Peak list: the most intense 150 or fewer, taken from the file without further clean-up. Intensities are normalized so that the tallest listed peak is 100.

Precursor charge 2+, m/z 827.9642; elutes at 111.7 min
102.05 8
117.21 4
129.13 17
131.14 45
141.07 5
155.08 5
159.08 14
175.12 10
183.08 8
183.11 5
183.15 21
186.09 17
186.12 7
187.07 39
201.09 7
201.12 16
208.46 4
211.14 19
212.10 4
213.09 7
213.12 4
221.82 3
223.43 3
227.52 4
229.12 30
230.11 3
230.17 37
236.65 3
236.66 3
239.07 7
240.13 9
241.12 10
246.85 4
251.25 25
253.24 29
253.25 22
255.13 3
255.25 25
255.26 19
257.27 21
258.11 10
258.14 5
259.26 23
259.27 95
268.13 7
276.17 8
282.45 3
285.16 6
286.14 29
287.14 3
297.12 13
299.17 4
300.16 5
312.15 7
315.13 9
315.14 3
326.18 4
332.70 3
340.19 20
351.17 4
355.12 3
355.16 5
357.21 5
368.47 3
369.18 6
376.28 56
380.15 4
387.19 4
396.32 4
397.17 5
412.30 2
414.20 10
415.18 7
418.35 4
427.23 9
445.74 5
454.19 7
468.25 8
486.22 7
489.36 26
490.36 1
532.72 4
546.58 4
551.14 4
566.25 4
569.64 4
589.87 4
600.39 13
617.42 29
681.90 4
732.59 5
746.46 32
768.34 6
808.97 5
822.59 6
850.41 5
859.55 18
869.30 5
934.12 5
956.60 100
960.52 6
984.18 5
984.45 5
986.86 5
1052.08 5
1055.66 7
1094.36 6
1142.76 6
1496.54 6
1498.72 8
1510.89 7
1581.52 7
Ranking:
1) GEVEANVPLEQIK[+229.1629], probability 99%
Chemical formula: C70[13C]4H124N17[15N]O24 | Theoretical neutral mass: 1653.9140 Da | Backbone bonds with an ion: 11 of 12 | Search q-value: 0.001 | Protein: Uncharacterized protein (MGAL_10B055462, A0A8B6GZE3) | Organism: Mytilus galloprovincialis | Order not fixed by the main ion series: G1-E2
Assigned peaks: y1 (376.28), y2 (489.36), y3 (617.42), y4 (746.46), y5 (859.55), y6 (956.60), y7 (1055.66), b2 (187.07), b3 (286.14), b4 (415.18), b5 (486.22), y3-NH3 (600.39), b3-H2O (268.13), b4-H2O (397.17), a2 (159.08), a3 (258.14), a4 (387.19), internal ANV (285.16), internal EAN-H2O (297.12), internal VEA (300.16), internal EAN (315.13), internal PLE (340.19), internal VEAN (414.20), internal PLEQ (468.25), Imm-E (102.05), intact tag (230.17), reporter (129.13), reporter (131.14), b3 isotope (287.14), y2 isotope (490.36)

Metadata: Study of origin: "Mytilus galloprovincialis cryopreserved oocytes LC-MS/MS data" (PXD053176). Material from Mytilus galloprovincialis was analysed. Sample conditions: material: oocytes; multiplexed conditions: seawater control, DMSO 1.5 M, ethylene glycol 1.5 M, each cryoprotectant with flash freezing or monitored slow freezing; fraction: 1. Protease: trypsin. Instrument | LTQ Orbitrap Elite.